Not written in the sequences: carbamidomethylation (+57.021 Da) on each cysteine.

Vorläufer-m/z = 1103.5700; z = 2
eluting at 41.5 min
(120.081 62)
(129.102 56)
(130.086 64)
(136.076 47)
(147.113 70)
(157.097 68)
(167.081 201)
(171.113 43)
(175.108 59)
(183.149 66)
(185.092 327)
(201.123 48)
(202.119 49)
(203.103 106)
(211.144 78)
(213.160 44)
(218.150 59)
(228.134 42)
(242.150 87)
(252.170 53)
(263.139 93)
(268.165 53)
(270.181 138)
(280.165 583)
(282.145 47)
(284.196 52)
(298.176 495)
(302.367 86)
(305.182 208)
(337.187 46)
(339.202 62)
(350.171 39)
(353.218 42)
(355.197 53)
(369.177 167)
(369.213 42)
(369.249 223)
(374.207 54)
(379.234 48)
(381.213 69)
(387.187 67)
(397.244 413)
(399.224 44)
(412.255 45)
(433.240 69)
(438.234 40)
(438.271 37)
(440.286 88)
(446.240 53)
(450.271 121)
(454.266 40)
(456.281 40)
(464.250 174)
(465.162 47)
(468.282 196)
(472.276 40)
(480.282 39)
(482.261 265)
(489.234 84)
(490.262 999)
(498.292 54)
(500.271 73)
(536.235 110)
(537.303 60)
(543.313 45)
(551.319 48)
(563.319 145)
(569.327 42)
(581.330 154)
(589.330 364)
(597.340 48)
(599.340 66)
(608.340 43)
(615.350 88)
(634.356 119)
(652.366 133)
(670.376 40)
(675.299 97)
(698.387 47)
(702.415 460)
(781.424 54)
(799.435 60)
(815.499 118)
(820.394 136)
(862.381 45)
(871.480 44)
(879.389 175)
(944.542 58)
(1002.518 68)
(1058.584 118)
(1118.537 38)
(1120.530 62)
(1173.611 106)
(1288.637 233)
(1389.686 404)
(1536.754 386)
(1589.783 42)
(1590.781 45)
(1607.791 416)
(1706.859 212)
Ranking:
1. TTPSIVAFTDDNEILVGQSAK (99%)
PTMs: none
Theoretical neutral mass: 2205.1165 Da
Mass error: +4.1 ppm
Matched intensity: 69%
Bonds covered: 18 of 20
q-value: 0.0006
Taxon: Legionella pneumophila
Observed mass: 2205.125 Da
Order not shown by the fragments: P3-S4
Ion assignments:
120.081  immonium F
129.102  y1-H2O
130.086  y1-NH3
147.113  y1
157.097  int. VG
171.113  int. VA
175.108  a2
185.092  b2-H2O
201.123  y2-NH3
203.103  b2
213.160  int. IV
218.150  y2
270.181  int. LVG
280.165  int. PSI-H2O
282.145  b3-H2O
284.196  int. IVA
298.176  int. PSI
305.182  y3
369.177  b4-H2O
387.187  b4
397.244  int. PSIV
399.224  int. TPSI
433.240  y4
468.282  int. PSIVA
472.276  a5
482.261  b5-H2O
490.262  y5
500.271  b5
581.330  b6-H2O
589.330  y6
599.340  b6
615.350  int. PSIVAF
652.366  b7-H2O
670.376  b7
702.415  y7
799.435  b8-H2O
815.499  y8
944.542  y9
1002.518  y19^2+
1058.584  y10
1173.611  y11
1288.637  y12
1389.686  y13
1536.754  y14
1589.783  y15-H2O
1590.781  y15-H2O iso1
1607.791  y15
1706.859  y16

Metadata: The analysed material came from Legionella pneumophila. The sample was digested using trypsin. Spectra were recorded on Q Exactive using HCD fragmentation.